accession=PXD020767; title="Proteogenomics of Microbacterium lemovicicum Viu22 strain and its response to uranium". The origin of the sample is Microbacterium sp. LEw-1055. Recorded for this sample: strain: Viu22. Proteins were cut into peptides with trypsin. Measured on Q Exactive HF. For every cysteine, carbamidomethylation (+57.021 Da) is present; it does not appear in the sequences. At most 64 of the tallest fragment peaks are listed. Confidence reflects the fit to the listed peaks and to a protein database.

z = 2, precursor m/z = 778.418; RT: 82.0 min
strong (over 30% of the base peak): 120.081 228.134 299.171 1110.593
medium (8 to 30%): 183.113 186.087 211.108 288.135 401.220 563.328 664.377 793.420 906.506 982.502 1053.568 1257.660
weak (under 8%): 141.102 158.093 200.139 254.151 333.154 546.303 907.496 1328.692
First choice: INAFGFIETPYRK - near certain, 99%
Modifications: none | Formula: C74H110N18O19 | Theoretical neutral mass: 1554.8195 Da | Matched intensity: 86% | Bonds covered: 8 of 12 | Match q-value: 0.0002
Assigned peaks: 120.081 -> imm F, 158.093 -> NA-CO internal, 186.087 -> NA internal, 200.139 -> a2, 211.108 -> b2-NH3, 228.134 -> b2, 299.171 -> b3, 333.154 -> NAF internal, 546.303 -> y4-NH3, 563.328 -> y4, 664.377 -> y5, 793.420 -> y6, 906.506 -> y7, 1053.568 -> y8, 1110.593 -> y9, 1257.660 -> y10, 1328.692 -> y11